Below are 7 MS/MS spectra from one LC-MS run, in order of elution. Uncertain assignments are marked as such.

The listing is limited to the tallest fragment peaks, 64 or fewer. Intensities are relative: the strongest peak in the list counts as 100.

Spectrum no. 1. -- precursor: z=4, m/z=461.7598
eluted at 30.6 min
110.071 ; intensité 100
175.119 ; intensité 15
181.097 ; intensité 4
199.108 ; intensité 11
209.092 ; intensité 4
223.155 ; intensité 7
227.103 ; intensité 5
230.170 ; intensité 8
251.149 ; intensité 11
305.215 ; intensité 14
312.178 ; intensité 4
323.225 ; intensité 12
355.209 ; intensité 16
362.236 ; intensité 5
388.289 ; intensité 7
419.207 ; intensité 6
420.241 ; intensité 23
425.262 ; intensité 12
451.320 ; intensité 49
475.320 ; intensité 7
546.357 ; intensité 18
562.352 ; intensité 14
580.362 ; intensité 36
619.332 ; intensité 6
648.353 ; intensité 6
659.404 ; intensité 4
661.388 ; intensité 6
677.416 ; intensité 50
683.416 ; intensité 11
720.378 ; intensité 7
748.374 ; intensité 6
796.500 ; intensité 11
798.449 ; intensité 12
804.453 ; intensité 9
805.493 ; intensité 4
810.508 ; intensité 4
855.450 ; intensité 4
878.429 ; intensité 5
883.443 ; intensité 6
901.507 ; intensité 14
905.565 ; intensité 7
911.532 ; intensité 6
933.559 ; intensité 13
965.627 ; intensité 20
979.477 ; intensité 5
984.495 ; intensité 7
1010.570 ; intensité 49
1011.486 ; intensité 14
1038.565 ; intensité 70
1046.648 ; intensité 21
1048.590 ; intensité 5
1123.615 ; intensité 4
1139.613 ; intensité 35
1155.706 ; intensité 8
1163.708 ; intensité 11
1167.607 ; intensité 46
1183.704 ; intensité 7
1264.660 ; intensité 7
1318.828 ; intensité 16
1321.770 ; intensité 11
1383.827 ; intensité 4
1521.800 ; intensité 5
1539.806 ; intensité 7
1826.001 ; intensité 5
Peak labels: imm H (110.071); int. EP-CO (199.108); int. EP-H2O (209.092); int. EP (227.103); whole tag (305.215); b_1 (420.241); y_1 (451.320); y_2-H2O (562.352); y_2 (580.362); b_3 (648.353); y_3-H2O (659.404); y_3 (677.416); b_4 (804.453); b_5 (901.507); a_6 (1010.570); b_6 (1038.565); a_7 (1139.613); b_7 (1167.607); b_8 (1264.660)
Possible sequences:
1. [TMTpro]-N[Deamidated]LDRPHEPEK[TMTpro], almost certain
Bond coverage: 8 of 9
Protein's organism: Rattus norvegicus

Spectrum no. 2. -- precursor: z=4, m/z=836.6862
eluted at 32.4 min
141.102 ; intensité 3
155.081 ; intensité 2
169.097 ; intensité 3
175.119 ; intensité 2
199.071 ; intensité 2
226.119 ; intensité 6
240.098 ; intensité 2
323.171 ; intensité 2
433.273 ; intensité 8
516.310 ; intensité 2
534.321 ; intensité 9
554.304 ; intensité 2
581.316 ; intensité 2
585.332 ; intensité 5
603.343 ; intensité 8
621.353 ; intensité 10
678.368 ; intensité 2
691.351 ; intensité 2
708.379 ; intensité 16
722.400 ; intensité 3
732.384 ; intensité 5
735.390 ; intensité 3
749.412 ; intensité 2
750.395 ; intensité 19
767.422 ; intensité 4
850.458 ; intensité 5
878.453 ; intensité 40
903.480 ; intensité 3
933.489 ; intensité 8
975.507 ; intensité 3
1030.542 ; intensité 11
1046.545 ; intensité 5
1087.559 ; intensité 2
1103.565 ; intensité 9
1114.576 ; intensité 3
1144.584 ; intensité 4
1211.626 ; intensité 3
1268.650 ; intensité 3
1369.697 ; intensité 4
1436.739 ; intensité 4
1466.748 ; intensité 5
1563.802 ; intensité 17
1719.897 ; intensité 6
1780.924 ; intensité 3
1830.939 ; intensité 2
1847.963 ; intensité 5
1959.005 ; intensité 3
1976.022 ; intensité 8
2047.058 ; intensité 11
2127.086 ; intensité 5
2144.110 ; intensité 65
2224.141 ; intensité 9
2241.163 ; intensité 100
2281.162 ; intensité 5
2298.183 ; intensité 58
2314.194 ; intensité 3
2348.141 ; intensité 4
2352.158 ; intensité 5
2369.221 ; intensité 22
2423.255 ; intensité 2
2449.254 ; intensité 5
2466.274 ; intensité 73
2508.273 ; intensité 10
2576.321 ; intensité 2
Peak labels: int. PA-CO (141.102); int. GP (155.081); int. PA (169.097); y_1 (175.119); int. QP (226.119); int. PPQ (323.171); b_1 (433.273); b_2-H2O (516.310); b_2 (534.321); y_5 (554.304); int. PAQQR (581.316); b_3-H2O (603.343); b_3 (621.353); int. PPAQQR (678.368); y_7-NH3 (691.351); y_7 (708.379); a_4 (722.400); b_4-H2O (732.384); b_4 (750.395); a_5 (850.458); b_5 (878.453); y_9 (933.489); b_6 (975.507); y_10 (1030.542); b_7 (1046.545); y_11 (1087.559); b_8 (1103.565); y_12 (1144.584); y_14 (1369.697); y_15 (1466.748); y_16 (1563.802); y_17 (1719.897); b_14 (1780.924); y_18-NH3 (1830.939); y_18 (1847.963); y_19-NH3 (1959.005); y_19 (1976.022); y_20 (2047.058); y_21-NH3 (2127.086); y_21 (2144.110); y_22-NH3 (2224.141); y_22 (2241.163); y_23-NH3 (2281.162); y_23 (2298.183); b_20 (2314.194); y_24 (2369.221); y_25-NH3 (2449.254); y_25 (2466.274); b_22 (2508.273)
Possible sequences:
1. [TMTpro]-QTSQ[Deamidated]QPAGPPAQQRPPPQGGPPQPGPGPQR, highly likely
2. [TMTpro]-QTSQQ[Deamidated]PAGPPAQQRPPPQGGPPQPGPGPQR, less likely
Bond coverage: 24 of 29
Protein's organism: Rattus norvegicus

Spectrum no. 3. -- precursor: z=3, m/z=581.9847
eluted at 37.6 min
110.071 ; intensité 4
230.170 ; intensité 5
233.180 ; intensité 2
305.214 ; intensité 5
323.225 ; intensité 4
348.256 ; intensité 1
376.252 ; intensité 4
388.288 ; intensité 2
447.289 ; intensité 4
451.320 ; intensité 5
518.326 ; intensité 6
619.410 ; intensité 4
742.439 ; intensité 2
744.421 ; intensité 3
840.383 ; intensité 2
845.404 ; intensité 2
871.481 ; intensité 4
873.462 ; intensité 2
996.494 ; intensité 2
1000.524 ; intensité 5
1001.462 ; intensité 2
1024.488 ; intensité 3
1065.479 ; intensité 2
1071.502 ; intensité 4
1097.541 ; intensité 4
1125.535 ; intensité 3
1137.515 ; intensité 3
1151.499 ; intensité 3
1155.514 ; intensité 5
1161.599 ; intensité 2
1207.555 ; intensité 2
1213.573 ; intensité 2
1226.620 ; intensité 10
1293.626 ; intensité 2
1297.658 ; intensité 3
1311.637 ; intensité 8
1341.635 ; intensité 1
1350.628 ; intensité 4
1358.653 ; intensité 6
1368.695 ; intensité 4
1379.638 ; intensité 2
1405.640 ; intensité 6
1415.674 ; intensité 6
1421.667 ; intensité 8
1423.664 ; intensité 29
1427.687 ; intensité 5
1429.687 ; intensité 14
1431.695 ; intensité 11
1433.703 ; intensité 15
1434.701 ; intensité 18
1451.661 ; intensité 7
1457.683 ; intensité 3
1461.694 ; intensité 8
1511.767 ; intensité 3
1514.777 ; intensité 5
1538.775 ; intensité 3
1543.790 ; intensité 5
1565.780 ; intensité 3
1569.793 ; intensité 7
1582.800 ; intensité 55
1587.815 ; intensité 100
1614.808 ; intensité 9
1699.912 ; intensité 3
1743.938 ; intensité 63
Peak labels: whole tag (305.214); a_1 (348.256); b_1 (376.252); b_2 (447.289); y_1 (451.320); b_3 (518.326); y_3 (619.410); b_5 (744.421); y_5 (871.481); b_6 (873.462); a_7 (996.494); y_6 (1000.524); b_7 (1024.488); a_8 (1097.541); b_8 (1125.535); y_8 (1226.620); b_10 (1293.626); y_9 (1297.658); y_10 (1368.695); precursor (1743.938)
Possible sequences:
1. [TMTpro]-AAAPEEETPAK[TMTpro], carrying a sodium ion in place of a proton (+21.982 Da) at an undetermined site, about even

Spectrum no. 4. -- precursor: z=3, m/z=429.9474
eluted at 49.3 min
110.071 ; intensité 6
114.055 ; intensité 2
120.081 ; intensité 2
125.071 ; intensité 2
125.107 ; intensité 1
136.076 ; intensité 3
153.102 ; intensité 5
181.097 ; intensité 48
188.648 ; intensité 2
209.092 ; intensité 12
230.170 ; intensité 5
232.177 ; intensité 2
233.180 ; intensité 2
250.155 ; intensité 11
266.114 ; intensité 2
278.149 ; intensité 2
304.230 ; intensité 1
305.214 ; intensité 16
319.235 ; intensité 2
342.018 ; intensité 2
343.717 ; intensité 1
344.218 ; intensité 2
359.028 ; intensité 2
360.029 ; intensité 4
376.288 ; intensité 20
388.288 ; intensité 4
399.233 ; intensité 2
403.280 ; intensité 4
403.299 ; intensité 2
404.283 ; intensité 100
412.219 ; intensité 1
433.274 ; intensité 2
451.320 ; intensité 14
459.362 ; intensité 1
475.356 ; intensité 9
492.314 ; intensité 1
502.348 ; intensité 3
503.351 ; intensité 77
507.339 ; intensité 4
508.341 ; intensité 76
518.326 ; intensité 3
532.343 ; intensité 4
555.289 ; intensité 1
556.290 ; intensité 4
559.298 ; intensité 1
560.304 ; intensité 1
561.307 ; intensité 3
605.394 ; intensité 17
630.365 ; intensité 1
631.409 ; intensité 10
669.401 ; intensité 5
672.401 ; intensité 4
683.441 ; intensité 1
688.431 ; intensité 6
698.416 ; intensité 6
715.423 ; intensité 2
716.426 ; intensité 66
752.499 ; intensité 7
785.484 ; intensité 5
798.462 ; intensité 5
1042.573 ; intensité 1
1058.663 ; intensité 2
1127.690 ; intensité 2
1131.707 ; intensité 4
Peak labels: int. PT[Dehydrated]-CO (153.102); int. PT[Dehydrated] (181.097); int. PT[Dehydrated]P (278.149); whole tag (305.214); a_1 (376.288); b_1 (404.283); y_1 (451.320); a_2 (475.356); b_2 (503.351); y_2 (508.341); y_3 (605.394); b_4 (683.441); y_4 (688.431); y_5 (785.484)
Possible sequences:
1. [TMTpro]-VVPT[Dehydrated]PGK[TMTpro], highly likely
Bond coverage: 6 of 6
Protein's organism: Rattus norvegicus

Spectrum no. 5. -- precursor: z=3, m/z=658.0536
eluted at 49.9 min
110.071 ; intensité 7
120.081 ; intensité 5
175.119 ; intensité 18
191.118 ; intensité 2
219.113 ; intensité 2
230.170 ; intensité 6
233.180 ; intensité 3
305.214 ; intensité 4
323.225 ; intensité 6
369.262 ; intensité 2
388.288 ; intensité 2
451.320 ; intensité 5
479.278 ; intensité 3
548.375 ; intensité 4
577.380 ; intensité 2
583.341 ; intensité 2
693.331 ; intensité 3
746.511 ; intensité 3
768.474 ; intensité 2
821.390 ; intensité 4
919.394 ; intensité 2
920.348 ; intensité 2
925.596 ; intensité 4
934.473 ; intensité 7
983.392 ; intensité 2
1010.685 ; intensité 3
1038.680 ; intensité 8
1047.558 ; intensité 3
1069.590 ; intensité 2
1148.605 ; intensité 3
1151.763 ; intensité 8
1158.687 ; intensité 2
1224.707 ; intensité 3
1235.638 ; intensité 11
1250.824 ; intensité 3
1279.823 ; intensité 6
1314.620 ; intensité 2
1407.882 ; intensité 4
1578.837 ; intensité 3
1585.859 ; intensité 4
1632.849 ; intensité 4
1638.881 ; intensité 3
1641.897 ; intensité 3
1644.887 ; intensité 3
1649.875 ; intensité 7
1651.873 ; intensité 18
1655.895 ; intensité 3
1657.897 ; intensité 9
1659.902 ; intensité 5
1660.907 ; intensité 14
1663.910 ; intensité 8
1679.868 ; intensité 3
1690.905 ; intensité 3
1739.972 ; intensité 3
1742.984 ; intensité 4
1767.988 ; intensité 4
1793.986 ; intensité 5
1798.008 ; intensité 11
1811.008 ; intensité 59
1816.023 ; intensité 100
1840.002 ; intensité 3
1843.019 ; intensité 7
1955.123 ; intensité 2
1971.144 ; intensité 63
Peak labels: imm F (120.081); y_1 (175.119); y_3++ (219.113); whole tag (305.214); b_1++ (369.262); y_5 (693.331); b_8++ (768.474); y_6 (821.390); b_3 (925.596); y_7 (934.473); a_4 (1010.685); b_4 (1038.680); y_8 (1047.558); y_9 (1148.605); b_5 (1151.763); y_10 (1235.638); b_6 (1279.823); b_7 (1407.882)
Possible sequences:
1. [TMTpro]-K[TMTpro]STILQQQFN[Deamidated]R, almost certain
Bond coverage: 9 of 10
Protein's organism: Rattus norvegicus

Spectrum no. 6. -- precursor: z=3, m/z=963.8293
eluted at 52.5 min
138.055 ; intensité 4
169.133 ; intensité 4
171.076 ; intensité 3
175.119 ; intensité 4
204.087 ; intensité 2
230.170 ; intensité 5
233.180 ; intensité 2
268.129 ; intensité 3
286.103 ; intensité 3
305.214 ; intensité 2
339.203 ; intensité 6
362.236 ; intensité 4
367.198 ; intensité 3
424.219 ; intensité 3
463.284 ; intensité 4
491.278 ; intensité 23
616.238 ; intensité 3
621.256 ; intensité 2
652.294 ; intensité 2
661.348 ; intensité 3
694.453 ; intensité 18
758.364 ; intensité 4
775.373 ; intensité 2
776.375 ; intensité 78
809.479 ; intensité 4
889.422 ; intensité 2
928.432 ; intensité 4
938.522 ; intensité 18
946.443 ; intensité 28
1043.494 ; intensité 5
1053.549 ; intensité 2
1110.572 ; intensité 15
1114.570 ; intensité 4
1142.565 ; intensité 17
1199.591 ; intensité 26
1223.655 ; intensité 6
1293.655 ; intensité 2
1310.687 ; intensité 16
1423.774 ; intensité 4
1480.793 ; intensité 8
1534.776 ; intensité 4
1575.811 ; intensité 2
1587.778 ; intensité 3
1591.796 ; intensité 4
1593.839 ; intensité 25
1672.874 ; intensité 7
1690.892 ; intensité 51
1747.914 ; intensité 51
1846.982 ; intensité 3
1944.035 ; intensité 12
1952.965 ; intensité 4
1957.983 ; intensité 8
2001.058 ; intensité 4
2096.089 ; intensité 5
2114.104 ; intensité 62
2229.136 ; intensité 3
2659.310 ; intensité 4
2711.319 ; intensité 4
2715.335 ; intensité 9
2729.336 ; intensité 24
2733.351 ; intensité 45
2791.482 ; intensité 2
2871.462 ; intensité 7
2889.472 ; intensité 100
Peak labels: int. P[Oxidation]G (171.076); y_1 (175.119); int. P[Oxidation]GP (268.129); int. P[Oxidation]GD (286.103); whole tag (305.214); b_1 (362.236); int. P[Oxidation]GPV (367.198); int. P[Oxidation]GPVG (424.219); a_2 (463.284); b_2 (491.278); b_4 (661.348); y_3 (694.453); b_5-H2O (758.364); b_5 (776.375); y_4 (809.479); b_6 (889.422); b_7-H2O (928.432); y_5 (938.522); b_7 (946.443); b_8 (1043.494); y_6 (1053.549); y_7 (1110.572); a_9 (1114.570); b_9 (1142.565); b_10 (1199.591); y_8 (1223.655); y_9-NH3 (1293.655); y_9 (1310.687); y_10 (1423.774); y_11 (1480.793); y_12 (1593.839); y_13-H2O (1672.874); y_13 (1690.892); y_14 (1747.914); y_15 (1846.982); y_16 (1944.035); y_17 (2001.058); y_18-H2O (2096.089); y_18 (2114.104); y_19 (2229.136); precursor (2889.472)
Possible sequences:
1. [TMTpro]-GEP[Oxidation]GDP[Oxidation]GPVGPP[Oxidation]GLSIGDEDSK[TMTpro]R, more likely than not

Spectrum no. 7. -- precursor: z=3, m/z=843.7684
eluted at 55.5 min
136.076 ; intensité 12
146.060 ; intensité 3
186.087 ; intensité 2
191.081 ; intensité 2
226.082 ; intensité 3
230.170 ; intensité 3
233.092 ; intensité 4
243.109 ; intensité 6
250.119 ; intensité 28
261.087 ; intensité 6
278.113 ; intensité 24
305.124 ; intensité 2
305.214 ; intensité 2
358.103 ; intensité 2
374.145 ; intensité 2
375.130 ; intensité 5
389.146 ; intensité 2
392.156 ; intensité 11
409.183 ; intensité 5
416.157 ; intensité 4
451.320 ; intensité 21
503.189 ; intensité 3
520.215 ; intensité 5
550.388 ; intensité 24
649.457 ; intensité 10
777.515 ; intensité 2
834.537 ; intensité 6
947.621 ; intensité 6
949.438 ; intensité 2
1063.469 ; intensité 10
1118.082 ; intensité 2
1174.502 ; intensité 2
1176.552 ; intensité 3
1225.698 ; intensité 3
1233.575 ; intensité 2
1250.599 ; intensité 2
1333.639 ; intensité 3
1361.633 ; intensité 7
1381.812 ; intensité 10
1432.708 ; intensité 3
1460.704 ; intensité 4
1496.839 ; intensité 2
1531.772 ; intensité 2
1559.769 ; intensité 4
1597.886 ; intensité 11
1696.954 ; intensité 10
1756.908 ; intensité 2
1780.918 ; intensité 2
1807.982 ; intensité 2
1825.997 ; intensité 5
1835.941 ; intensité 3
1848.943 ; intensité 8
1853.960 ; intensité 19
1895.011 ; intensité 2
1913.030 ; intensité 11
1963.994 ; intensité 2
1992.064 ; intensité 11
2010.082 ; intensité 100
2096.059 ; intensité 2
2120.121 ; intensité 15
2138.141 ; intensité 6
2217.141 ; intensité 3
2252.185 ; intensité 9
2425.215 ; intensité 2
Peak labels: imm Y (136.076); int. GQ (186.087); int. NQ (243.109); a_2 (250.119); b_2-NH3 (261.087); b_2 (278.113); whole tag (305.214); b_3-H2O (374.145); b_3-NH3 (375.130); b_3 (392.156); y_1 (451.320); b_4-NH3 (503.189); b_4 (520.215); y_2 (550.388); y_3 (649.457); y_4 (777.515); y_5 (834.537); y_6 (947.621); y_17-NH3++ (1118.082); y_9 (1381.812); y_10 (1496.839); y_11 (1597.886); y_12 (1696.954); y_13-H2O (1807.982); y_13 (1825.997); y_14-H2O (1895.011); y_14 (1913.030); y_15-H2O (1992.064); y_15 (2010.082); y_16-H2O (2120.121); y_16 (2138.141); y_17 (2252.185)
Possible sequences:
1. NYNQPSEVTDRYDLGQVVK[TMTpro], almost certain
Bond coverage: 15 of 18

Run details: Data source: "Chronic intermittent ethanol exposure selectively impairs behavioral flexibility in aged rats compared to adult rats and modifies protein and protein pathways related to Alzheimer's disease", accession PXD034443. Source organism: Rattus norvegicus. Sample details: material: hippocampus; time: young adult (8 weeks old at start); tmt mix: ethanol gavage and water gavage rats; fraction: 14. For digestion, trypsin was used. Measured on Q Exactive HF.